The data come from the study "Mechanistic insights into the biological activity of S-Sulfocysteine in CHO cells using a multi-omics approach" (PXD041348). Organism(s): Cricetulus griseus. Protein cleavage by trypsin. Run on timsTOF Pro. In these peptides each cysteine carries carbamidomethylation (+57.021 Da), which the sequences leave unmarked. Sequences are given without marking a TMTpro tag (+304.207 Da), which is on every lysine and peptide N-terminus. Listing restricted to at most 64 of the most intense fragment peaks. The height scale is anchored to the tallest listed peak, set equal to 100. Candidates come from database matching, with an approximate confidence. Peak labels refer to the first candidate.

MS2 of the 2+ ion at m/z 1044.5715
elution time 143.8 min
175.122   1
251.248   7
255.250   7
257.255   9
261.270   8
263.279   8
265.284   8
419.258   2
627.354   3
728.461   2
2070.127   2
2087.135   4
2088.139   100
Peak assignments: 175.122 y1 +R, 627.354 y6, 419.258 b1 +N, 728.461 b4 +PLV, 2088.139 prec
Sequences that fit:
#1 NPLVYLDVGADGQPLGR [highly likely]
Modifications: only the fixed ones
Formula: C87[13C]7H151N23[15N]2O28
Error: -2.5 ppm
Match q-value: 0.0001
Order not fixed by the main ion series: P2-V4, Y5-D11, G12-G16